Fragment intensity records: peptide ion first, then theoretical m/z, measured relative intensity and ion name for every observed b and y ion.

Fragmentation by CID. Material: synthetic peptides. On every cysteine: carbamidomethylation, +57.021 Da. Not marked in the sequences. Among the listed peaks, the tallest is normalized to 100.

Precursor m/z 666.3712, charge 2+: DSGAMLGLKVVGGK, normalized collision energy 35
204.134 2 y2
260.088 7 b3
261.156 14 y3
331.125 15 b4
360.224 15 y4
435.792 5 y9 2+
459.293 13 y5
462.165 15 b5
501.312 20 y10 2+
536.831 10 y11 2+
565.342 30 y12 2+
575.249 12 b6
587.388 19 y6
608.858 68 y13 2+
632.271 5 b7
700.472 13 y7
745.355 8 b8
757.493 100 y8
870.577 55 y9
873.450 2 b9
972.518 14 b10
1001.618 26 y10
1071.587 16 b11
1072.655 10 y11
1128.608 3 b12
1129.676 4 y12
1185.630 3 b13

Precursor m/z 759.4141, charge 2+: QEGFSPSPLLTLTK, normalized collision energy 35
248.160 2 y2
258.108 1 b2
315.130 2 b3
361.245 6 y3
393.260 2 y7 2+
462.292 17 y4
485.303 7 y9 2+
549.230 11 b5
575.376 6 y5
602.353 4 y11 2+
630.864 8 y12 2+
646.283 12 b6
688.460 5 y6
695.385 19 y13 2+
733.315 15 b7
785.513 19 y7
830.368 5 b8
872.545 11 y8
943.452 3 b9
969.598 100 y9
1056.536 56 b10
1157.584 2 b11
1203.698 4 y11
1260.720 14 y12
1270.668 3 b12
1371.715 3 b13
1389.762 4 y13

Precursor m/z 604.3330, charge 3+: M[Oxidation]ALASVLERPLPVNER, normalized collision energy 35
219.080 12 b2
304.162 4 y2
307.666 1 y5 2+
332.164 20 b3
403.201 5 b4
412.735 2 y7 2+
490.233 5 b5
494.268 8 b9 2+
555.307 9 y9 2+
589.301 2 b6
611.849 8 y10 2+
614.326 7 y5
661.383 14 y11 2+
704.899 40 y12 2+
740.418 100 y13 2+
796.960 54 y14 2+
824.462 6 y7
832.478 8 y15 2+
987.529 1 b9